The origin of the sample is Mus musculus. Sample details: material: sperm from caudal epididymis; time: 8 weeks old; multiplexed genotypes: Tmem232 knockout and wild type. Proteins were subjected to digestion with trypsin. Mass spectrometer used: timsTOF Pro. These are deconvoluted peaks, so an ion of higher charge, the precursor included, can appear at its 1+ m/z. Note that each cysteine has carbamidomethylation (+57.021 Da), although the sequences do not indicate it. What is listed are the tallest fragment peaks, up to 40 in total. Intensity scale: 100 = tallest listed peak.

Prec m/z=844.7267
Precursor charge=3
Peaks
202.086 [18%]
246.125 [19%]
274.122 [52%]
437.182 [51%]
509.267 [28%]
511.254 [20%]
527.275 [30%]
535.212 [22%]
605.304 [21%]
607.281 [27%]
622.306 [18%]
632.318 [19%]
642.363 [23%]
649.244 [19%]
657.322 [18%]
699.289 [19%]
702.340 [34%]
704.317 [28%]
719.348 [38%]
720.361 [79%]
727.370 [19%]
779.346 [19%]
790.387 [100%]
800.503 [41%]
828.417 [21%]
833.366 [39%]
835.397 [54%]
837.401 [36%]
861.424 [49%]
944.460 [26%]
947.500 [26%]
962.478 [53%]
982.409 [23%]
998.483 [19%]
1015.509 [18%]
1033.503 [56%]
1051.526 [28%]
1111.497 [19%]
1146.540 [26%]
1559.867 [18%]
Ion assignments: y6 = 632.318, y7 = 719.348, y8 = 790.387, y9 = 861.424, y10 = 962.478, y11 = 1033.503, b2 = 274.122, b3 = 437.182, b5 = 607.281, b6 = 720.361, b7 = 835.397, b9 = 1111.497, y5-H2O = 527.275, y10-H2O = 944.460, y11-H2O = 1015.509, y12-H2O = 1146.540, a2 = 246.125
Ranking:
1) LCYVALDFEQEMATAASSSS(-18.01)LEK: long shot, 25%
2) LCYVALDFEQEMATAASSS(-18.01)SLEK: long shot, 25%
3) LCYVALDFEQEMATAASSSSLE(-18.01)K: long shot, 25%
4) LCYVALDFEQEMATAASS(-18.01)SSLEK: long shot, 15%
Positional isomers that this scan does not fully resolve.
Measured neutral mass: 2531.158 Da